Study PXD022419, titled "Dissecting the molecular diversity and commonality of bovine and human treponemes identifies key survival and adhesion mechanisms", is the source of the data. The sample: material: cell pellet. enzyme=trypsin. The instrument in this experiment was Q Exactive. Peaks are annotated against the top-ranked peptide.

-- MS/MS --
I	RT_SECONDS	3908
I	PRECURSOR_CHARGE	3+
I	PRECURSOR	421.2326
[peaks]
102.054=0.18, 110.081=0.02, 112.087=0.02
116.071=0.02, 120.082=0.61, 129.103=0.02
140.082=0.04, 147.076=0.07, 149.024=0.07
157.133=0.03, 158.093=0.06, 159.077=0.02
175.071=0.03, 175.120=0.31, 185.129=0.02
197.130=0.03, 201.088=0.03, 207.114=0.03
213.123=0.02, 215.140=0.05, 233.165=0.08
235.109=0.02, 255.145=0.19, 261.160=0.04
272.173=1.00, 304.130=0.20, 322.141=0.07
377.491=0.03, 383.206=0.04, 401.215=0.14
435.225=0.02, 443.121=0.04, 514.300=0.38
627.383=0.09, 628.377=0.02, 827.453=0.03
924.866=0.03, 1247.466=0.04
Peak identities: {"102.05": "immonium E", "112.09": "immonium R-NH3", "120.08": "immonium F", "147.08": "a2", "157.13": "int(LA-CO)", "158.09": "y1-NH3", "175.07": "b2", "175.12": "y1", "185.13": "int(LA)", "201.09": "int(AE)", "207.11": "int(SF-CO)", "233.17": "int(FL-CO)", "235.11": "int(SF)", "255.15": "y2-NH3", "261.16": "int(FL)", "272.17": "y2", "304.13": "b3-H2O", "322.14": "b3", "383.21": "y3-H2O", "401.22": "y3", "435.23": "b4", "514.30": "y4", "627.38": "y5"}
Hits:
- SSFLAEIIEPR	99%
Mods: none
Formula: C57H92N14O18
Precursor error: +3.6 ppm
Share of listed intensity explained: 88%
Backbone bonds with an ion: 8 of 10
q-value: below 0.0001
Residues whose order the peaks leave open: A5-E6